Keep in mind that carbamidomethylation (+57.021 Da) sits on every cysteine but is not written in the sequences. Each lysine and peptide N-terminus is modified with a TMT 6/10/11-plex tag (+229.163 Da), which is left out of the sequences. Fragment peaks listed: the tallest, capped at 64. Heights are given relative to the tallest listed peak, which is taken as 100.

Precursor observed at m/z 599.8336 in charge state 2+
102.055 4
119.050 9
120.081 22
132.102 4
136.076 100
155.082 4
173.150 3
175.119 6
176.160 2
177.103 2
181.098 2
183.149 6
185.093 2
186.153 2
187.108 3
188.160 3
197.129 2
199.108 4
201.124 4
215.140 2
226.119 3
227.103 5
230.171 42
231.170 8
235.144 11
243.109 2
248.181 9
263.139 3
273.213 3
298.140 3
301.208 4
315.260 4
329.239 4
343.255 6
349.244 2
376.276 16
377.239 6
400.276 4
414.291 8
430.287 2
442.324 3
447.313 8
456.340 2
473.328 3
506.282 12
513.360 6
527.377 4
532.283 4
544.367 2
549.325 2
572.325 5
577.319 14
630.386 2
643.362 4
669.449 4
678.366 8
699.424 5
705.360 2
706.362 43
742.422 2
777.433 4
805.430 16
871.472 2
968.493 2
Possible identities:
1. FEAEVYVL, probability 99%
Molecular formula: C55[13C]4H88N9[15N]O16; Monoisotopic mass: 1197.6484 Da; Precursor mass error: +3.5 ppm; Bond coverage: 7 of 7; Source protein: Elongation factor Tu, chloroplastic (tufA, Q4G342); Protein's organism: Emiliania huxleyi; Termini: one end was not made by the enzyme
Peak labels: immonium E at 102.055, immonium F at 120.081, y(1) at 132.102, immonium Y at 136.076, whole tag at 230.171, y(2) at 231.170, internal VY-CO at 235.144, internal VY at 263.139, a(1) at 349.244, b(1) at 377.239, b(2) at 506.282, a(3) at 549.325, b(3) at 577.319, a(4) at 678.366, b(4) at 706.362, a(5) at 777.433, b(5) at 805.430, b(6) at 968.493

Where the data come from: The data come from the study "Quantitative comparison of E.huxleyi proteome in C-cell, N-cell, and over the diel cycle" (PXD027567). Sample organism: Emiliania huxleyi. The proteins had been digested by trypsin. The fragmentation method was HCD, and the measurements were made on Q Exactive HF.